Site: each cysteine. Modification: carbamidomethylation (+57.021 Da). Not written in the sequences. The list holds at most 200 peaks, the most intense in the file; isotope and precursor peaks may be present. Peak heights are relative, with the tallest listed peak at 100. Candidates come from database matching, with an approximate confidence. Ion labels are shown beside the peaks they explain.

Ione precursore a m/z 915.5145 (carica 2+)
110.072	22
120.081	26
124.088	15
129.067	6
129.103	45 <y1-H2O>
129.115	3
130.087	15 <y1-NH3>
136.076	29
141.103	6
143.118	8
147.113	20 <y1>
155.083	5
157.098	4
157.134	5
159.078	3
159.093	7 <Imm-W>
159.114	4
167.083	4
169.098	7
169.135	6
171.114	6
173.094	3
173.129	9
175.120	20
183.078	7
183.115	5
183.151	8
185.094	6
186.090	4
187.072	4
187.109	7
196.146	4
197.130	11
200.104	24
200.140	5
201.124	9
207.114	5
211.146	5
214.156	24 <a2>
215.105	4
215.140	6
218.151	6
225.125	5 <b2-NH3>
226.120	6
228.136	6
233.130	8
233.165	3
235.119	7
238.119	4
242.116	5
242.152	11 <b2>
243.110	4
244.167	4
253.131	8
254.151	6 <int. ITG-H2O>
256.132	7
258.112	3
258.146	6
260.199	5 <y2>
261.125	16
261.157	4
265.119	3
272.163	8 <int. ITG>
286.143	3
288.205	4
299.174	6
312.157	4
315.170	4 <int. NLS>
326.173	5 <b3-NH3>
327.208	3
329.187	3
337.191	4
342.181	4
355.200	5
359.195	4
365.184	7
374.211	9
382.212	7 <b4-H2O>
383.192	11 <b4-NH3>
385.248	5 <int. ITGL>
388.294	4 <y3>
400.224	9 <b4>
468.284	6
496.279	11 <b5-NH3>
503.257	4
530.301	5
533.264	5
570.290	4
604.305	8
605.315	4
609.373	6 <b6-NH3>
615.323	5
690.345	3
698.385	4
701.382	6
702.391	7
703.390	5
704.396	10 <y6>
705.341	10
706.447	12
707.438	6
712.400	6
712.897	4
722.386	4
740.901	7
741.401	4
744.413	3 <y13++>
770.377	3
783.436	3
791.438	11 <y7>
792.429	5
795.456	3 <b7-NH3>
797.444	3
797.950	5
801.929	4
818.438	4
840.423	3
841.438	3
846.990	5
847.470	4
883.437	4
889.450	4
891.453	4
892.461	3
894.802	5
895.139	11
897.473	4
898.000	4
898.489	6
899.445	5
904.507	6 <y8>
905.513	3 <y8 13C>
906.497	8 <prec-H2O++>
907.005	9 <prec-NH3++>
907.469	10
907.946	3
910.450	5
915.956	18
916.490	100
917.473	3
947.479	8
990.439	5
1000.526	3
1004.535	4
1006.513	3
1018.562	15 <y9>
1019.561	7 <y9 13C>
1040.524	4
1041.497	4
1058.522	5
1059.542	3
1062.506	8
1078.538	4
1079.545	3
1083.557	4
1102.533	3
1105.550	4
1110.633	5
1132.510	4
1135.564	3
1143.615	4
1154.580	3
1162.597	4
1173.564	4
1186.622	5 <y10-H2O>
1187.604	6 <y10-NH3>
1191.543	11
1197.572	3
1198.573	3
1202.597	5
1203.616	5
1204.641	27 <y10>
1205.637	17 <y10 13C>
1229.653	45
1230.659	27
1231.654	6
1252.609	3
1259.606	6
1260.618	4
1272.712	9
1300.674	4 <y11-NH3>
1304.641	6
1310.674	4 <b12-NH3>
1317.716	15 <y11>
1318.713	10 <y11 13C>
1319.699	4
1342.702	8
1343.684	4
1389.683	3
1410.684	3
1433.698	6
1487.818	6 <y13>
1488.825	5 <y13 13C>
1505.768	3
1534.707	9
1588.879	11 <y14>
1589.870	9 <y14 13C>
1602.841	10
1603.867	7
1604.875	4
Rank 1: QITGLLWNLSSNDKLK (99%)
PTMs: none
Mass error: +5.3 ppm
Intensity explained: 27%
Bonds covered: 12 of 15
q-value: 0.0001
Neutral mass: 1829.014 Da

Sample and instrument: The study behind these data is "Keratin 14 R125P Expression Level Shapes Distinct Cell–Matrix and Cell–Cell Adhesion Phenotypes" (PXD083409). The biological source of the sample is Homo sapiens. Experimental condition: material: integrin adhesion complexes from keratinocytes; time: 72 h culture; extract: DTBP-crosslinked integrin adhesion complex isolation, in-gel trypsin digestion. Protease used: trypsin. Recorded on Q Exactive HF.